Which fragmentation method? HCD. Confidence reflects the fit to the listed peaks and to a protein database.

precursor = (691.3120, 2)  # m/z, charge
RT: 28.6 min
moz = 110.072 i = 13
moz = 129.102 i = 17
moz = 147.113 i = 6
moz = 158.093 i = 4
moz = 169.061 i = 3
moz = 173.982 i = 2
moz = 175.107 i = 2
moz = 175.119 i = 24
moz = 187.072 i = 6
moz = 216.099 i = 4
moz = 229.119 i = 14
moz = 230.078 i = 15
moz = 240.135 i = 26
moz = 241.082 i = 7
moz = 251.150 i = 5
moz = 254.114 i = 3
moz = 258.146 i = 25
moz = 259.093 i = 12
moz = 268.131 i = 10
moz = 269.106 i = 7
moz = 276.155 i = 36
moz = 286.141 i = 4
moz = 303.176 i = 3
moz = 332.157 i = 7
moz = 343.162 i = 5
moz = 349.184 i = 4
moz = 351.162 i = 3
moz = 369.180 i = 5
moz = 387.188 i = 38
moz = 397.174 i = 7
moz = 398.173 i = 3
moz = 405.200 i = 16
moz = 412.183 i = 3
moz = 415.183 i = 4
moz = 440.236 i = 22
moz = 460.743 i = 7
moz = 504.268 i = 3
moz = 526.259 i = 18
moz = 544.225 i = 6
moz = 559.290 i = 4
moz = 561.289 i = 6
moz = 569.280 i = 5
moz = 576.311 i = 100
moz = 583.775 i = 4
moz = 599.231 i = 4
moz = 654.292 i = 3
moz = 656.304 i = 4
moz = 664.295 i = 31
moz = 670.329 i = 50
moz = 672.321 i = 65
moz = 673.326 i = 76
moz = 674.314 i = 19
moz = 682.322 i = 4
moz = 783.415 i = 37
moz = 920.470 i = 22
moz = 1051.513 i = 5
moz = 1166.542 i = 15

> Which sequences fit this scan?
SQN(deam)MHLTEHQR
Assignment confidence: fairly high
Other candidates: none in contention

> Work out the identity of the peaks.
175.119 -> y(1), 303.176 -> y(2), 440.236 -> y(3), 569.280 -> y(4), 670.329 -> y(5), 783.415 -> y(6), 920.470 -> y(7), 460.743 -> y(7) 2+, 1051.513 -> y(8), 526.259 -> y(8) 2+, 1166.542 -> y(9), 583.775 -> y(9) 2+, 216.099 -> b(2), 599.231 -> b(5), 158.093 -> y(1)-NH3, 398.173 -> b(7)-H2O 2+, 682.322 -> prec-H2O 2+, 110.072 -> immonium H

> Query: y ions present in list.
y1, y2, y3, y4, y5, y6, y7, y8 and y9.

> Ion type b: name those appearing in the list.
b2 and b5.

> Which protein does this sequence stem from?
Endothelial zinc finger protein induced by tumor necrosis factor alpha (ZNF71, Q9NQZ8), residues 280 to 290.

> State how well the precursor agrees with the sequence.
A theoretical m/z of 691.3175 puts the error at -8.0 ppm.